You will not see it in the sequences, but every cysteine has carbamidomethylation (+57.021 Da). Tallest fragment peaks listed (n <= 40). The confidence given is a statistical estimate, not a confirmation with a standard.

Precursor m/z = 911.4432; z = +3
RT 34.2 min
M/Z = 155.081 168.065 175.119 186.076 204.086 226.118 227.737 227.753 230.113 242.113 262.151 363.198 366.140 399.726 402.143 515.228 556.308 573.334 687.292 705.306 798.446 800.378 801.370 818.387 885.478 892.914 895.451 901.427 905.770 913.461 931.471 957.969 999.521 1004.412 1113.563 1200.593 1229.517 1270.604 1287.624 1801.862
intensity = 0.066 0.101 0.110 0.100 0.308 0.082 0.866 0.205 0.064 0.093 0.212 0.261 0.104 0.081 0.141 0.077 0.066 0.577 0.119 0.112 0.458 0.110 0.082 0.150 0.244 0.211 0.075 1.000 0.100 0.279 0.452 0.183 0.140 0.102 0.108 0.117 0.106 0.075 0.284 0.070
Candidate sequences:
1. QTSSSVDIIPGSCISSNNSPQPLTSR	0.99
Modifications: only the fixed ones; Elemental formula: C111H186N34O44S; Precursor mass error: -0.2 ppm; Bond coverage: 14 of 25; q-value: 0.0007; Precursor neutral mass: 2731.308 Da
Explained peaks: 155.081 -> internal PG; 175.119 -> y(1); 226.118 -> internal PQ; 230.113 -> b(2); 242.113 -> internal PGS; 262.151 -> y(2); 363.198 -> y(3); 399.726 -> y(7) 2+; 402.143 -> internal PGSC; 515.228 -> internal PGSCI; 556.308 -> y(5)-NH3; 573.334 -> y(5); 687.292 -> b(7)-H2O; 705.306 -> b(7); 798.446 -> y(7); 800.378 -> b(8)-H2O; 818.387 -> b(8); 885.478 -> y(8); 892.914 -> y(17)-NH3 2+; 901.427 -> y(17) 2+; 905.770 -> prec-NH3 3+; 913.461 -> b(9)-H2O; 931.471 -> b(9); 957.969 -> y(18) 2+; 999.521 -> y(9); 1113.563 -> y(10); 1200.593 -> y(11); 1270.604 -> y(12)-NH3; 1287.624 -> y(12); 1801.862 -> y(17)

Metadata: Protease for the digest: trypsin. Fragmentation technique: HCD.